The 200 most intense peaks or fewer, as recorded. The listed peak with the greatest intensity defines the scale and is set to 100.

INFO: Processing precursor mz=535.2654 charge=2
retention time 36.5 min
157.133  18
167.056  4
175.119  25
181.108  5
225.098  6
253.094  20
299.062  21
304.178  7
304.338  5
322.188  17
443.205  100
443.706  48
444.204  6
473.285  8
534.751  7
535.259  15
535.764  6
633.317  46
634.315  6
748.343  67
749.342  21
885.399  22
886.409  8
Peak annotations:
y(1) +R	175.119
y(5)	473.285
y(6) +C[Carbamidomethyl]	633.317
y(7) +D	748.343
y(8) +H	885.399
y(8)++	443.205
b(3) +AIH	322.188
b(3)-H2O	304.178
a(2)	157.133
HD-CO internal	225.098
HD internal	253.094
y(8)++ isotope	443.706
y(8)++ 2nd isotope	444.204
y(6) isotope	634.315
y(7) isotope	749.342
y(8) isotope	886.409
Top candidate: AIHDC[Carbamidomethyl]GGLAR 99%
Modifications: carbamidomethylation on C5 | Monoisotopic mass: 1068.5135 Da | Precursor mass error: +2.6 ppm | Share of listed intensity explained: 87% | Cleavages seen: 5 of 9 | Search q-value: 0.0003

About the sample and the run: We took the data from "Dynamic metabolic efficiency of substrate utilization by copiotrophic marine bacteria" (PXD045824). Organisms in this study: Alteromonas macleodii and Ruegeria pomeroyi DSS-3. Sample conditions: strain: DSS-3; material: cells; medium: acetate. The sample was digested using trypsin. Which instrument? Orbitrap Fusion.